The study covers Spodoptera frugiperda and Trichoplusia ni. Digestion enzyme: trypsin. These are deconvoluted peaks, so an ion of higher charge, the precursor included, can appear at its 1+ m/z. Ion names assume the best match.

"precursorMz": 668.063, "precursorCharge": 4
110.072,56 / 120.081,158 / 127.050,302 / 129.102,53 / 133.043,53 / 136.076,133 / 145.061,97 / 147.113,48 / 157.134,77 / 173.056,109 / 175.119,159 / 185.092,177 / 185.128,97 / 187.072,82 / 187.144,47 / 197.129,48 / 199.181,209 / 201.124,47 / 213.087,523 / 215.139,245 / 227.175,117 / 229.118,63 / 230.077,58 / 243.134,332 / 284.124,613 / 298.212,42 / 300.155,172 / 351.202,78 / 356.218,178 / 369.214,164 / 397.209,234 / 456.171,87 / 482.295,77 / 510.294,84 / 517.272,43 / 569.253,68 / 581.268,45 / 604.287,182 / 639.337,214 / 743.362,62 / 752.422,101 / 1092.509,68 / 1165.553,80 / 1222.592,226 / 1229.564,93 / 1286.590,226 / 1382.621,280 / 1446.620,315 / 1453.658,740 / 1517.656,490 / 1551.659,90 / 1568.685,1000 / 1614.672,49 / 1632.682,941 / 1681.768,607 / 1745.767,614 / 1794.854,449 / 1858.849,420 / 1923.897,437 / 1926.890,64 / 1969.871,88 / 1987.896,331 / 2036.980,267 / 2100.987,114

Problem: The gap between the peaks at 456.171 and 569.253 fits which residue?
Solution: The gap comes to 113.082. The residue that fits is leucine or isoleucine (L/I), residue mass 113.084.

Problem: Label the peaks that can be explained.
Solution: 110.072 Imm-H, 133.043 Imm-C(cam), 145.061 a2, 173.056 b2, 175.119 y1, 284.124 int. PDA, 298.212 int. ALL, 300.155 int. DAL, 356.218 int. LLE, 397.209 int. PDAL, 456.171 b5, 510.294 int. PDALL, 517.272 y5-CH4SO, 569.253 b6, 581.268 y5, 639.337 int. PDALLE, 743.362 y7-CH4SO, 1092.509 y9, 1222.592 y11-CH4SO, 1229.564 y10, 1286.590 y11, 1382.621 y12-CH4SO, 1446.620 y12, 1453.658 y13-CH4SO, 1517.656 y13, 1568.685 y14-CH4SO, 1614.672 y14-H2O, 1632.682 y14, 1681.768 y15-CH4SO, 1745.767 y15, 1794.854 y16-CH4SO, 1858.849 y16, 1923.897 y17-CH4SO, 1969.871 y17-H2O, 1987.896 y17, 2036.980 y18-CH4SO, 2100.987 y18

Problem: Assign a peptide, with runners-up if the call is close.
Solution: GDPDALLELLDAC(+57.02)GHERPEASTM(+15.99)R
Reliability: firm
Alternative assignments: nothing close